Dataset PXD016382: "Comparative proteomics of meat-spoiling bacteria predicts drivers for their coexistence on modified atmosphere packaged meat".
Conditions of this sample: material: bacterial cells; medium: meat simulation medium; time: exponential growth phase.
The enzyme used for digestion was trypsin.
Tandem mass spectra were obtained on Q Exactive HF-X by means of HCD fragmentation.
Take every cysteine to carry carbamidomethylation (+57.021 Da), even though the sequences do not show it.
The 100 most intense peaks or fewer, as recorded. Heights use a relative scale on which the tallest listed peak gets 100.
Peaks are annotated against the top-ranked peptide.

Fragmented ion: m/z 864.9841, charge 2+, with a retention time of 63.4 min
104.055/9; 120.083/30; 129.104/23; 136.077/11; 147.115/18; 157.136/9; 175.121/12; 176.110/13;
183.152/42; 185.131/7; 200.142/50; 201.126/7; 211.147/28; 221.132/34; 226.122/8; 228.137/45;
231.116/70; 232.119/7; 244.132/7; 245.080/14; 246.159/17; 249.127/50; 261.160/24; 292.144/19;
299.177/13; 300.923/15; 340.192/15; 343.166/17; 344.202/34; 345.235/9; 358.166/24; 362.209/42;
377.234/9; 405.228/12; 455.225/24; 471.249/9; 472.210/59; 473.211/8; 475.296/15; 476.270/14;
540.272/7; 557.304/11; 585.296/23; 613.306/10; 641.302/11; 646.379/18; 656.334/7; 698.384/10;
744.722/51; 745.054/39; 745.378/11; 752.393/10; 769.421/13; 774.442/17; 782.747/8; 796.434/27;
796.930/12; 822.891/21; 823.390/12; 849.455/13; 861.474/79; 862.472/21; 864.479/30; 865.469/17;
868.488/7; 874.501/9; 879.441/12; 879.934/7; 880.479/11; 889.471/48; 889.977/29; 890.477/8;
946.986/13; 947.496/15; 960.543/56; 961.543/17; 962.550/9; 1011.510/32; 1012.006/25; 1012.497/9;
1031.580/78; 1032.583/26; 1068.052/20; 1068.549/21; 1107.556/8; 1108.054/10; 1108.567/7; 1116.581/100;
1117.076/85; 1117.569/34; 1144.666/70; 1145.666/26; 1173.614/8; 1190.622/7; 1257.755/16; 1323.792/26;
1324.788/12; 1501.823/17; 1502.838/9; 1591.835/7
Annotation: 104.055 M immonium | 175.121 y1 | 200.142 a2 | 228.137 b2 | 246.159 y2 | 299.177 QGL internal | 343.166 b3 | 344.202 LMV internal | 358.166 IDE internal | 471.249 IDEI internal | 472.210 b4 | 473.211 b4 M+1 | 476.270 y4 | 557.304 a5 | 585.296 b5 | 646.379 y6 | 698.384 b6 | 752.393 b7-NH3 | 769.421 b7 | 774.442 y7 | 861.474 y8 | 862.472 y8 M+1 | 868.488 b8 | 960.543 y9 | 961.543 y9 M+1 | 962.550 y9 M+2 | 1031.580 y10 | 1032.583 y10 M+1 | 1144.666 y11 | 1145.666 y11 M+1 | 1257.755 y12 | 1501.823 y14 | 1502.838 y14 M+1
Candidate peptides:
1. NIDEILAVSQGLMVAR | 0.99
Mods: none
Elemental formula: C74H129N21O24S
Monoisotopic mass: 1727.9240 Da
Cleavages seen: 12 of 15
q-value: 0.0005
Protein: Pyruvate kinase (pyk, A0A1D2LXA8)
Position in protein: 230-245
Protein's organism: Brochothrix thermosphacta
Specificity: one end was not made by the enzyme